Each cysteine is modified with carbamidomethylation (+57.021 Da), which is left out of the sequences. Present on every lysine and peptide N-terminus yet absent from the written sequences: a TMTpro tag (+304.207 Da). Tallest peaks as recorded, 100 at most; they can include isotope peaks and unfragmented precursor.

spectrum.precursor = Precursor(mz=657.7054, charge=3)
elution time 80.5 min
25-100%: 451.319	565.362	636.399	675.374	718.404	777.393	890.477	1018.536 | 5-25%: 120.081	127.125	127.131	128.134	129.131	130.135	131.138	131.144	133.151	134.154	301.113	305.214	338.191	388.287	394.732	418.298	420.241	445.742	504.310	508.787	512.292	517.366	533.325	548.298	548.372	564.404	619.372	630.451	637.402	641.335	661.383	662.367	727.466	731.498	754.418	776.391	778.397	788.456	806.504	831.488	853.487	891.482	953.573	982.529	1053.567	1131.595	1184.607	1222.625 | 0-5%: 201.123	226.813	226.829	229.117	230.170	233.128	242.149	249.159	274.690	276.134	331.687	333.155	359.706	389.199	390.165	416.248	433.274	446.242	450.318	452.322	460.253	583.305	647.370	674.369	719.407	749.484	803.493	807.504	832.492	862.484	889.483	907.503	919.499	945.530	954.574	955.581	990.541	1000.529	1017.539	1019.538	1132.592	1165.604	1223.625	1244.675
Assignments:
- immonium F, 120.081
- tag reporter, 127.125
- tag reporter, 127.131
- tag reporter, 128.134
- tag reporter, 129.131
- tag reporter, 130.135
- tag reporter, 131.138
- tag reporter, 131.144
- tag reporter, 133.151
- tag reporter, 134.154
- int DL-28, 201.123
- int DL, 229.117
- int LQ, 242.149
- int QF, 276.134
- cleaved tag, 305.214
- int QFG, 333.155
- b1, 420.241
- int LQFG, 446.242
- y1, 451.319
- y1+i, 452.322
- b2, 533.325
- y2, 565.362
- y3-17, 619.372
- y3, 636.399
- y3+i, 637.402
- b3, 662.367
- y4, 749.484
- b4, 777.393
- b4+i, 778.397
- y5, 806.504
- y5+i, 807.504
- a5, 862.484
- b5, 890.477
- b5+i, 891.482
- y6, 953.573
- y6+i, 954.574
- b6-18, 1000.529
- b6, 1018.536
- b6+i, 1019.538
- b7, 1165.604
- b8, 1222.625
- b8+i, 1223.625
Proposed peptides:
1) DLEDLQFGIANK, confident, 99%
Modified residues: only the fixed ones; Monoisotopic mass: 1970.0970 Da; Precursor error: -1.3 ppm; Intensity explained: 55%; Cleavages seen: 11 of 11; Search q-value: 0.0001; Species: Bdellovibrio bacteriovorus; Observed mass: 1970.094 Da; Stretches of unproven order: none
Probable second peptide in the scan: GAANGLMAEVLESHIR/3 at m/z 658.02, with b2 433.274, b3 504.310, y4 512.292, y5 641.335, b5 675.374, y6 754.418, b6 788.456, y7 853.487, b7 919.499, y8 982.529, b8 990.541, y9 1053.567, y10 1184.607

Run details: The origin of the sample is Bdellovibrio bacteriovorus HD100. The sample: strain: HD100 and K-12 MG1655; material: cell pellet; genotype: wild type; medium: Ca/HEPES buffer. Proteins were proteolysed with trypsin. Spectra were acquired on Orbitrap Fusion Lumos.